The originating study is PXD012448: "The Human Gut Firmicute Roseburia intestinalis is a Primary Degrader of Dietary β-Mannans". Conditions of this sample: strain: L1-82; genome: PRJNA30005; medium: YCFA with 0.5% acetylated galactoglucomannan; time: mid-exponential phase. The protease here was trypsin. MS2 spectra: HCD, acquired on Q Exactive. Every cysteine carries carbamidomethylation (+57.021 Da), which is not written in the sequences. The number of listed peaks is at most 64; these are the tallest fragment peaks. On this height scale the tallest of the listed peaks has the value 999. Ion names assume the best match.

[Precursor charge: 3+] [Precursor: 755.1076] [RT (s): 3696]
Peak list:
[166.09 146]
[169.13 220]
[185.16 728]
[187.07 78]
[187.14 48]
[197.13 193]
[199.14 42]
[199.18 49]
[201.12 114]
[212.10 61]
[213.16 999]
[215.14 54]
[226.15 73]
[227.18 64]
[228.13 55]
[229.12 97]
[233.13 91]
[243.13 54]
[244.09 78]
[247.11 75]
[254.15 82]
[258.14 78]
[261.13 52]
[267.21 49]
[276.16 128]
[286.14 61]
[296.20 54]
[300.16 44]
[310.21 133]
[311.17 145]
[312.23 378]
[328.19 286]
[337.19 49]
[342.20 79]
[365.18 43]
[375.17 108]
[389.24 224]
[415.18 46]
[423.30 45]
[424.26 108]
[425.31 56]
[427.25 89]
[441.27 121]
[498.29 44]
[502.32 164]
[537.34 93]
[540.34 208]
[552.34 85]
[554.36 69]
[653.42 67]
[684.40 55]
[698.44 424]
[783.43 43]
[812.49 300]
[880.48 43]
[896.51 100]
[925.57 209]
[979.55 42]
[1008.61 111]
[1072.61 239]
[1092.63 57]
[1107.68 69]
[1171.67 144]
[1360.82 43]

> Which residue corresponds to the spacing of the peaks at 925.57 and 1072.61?
The spacing of 147.04 matches methionine (M) with oxidation, whose residue mass is 147.04.

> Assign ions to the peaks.
276.16 -> y2 +EK, 389.24 -> y3 +L, 502.32 -> y4 +I, 698.44 -> y6 +PV, 812.49 -> y7 +N, 925.57 -> y8 +I, 1072.61 -> y9 +M[+15.9949], 1171.67 -> y10 +V, 684.40 -> y12^2+ +PV, 213.16 -> b2 +IV, 312.23 -> b3 +V, 425.31 -> b4 +I, 540.34 -> b5 +D, 653.42 -> b6 +I, 896.51 -> b9 +GEG, 1092.63 -> b11 +PV, 258.14 -> y2-H2O, 1008.61 -> y9-CH4SO, 1107.68 -> y10-CH4SO, 1360.82 -> y13-CH4SO, 185.16 -> a2, 169.13 -> int(PV-CO), 187.07 -> int(GE), 197.13 -> int(PV), 199.14 -> int(VV), 199.18 -> int(IL-CO), 201.12 -> int(ID-CO), 212.10 -> int(NP), 215.14 -> int(LE-CO), 227.18 -> int(IL), 228.13 -> int(IN), 229.12 -> int(ID), 233.13 -> int(M[+15.9949]I-CO), 243.13 -> int(LE), 244.09 -> int(GEG), 247.11 -> int(VM[+15.9949]), 254.15 -> int(GPV), 261.13 -> int(M[+15.9949]I), 286.14 -> int(DIG), 296.20 -> int(PVV), 300.16 -> int(IGE), 310.21 -> int(PVI), 311.17 -> int(NPV), 328.19 -> int(VID), 342.20 -> int(IDI), 375.17 -> int(M[+15.9949]IN), 415.18 -> int(DIGE), 423.30 -> int(PVIL), 424.26 -> int(INPV), 427.25 -> int(VVID), 441.27 -> int(VIDI), 552.34 -> int(PVILE)

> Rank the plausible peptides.
IVVIDIGEGPVVM[+15.9949]INPVILEK [very high]

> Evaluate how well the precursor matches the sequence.
The error is +4.4 ppm relative to the theoretical m/z of 755.1042.

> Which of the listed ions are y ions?
y2, y3, y4, y6, y7, y8, y9, y10 and y12.

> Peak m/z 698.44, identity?
Identity of m/z 698.44: y6 - the last 6 residues (PVILEK), charge 1+.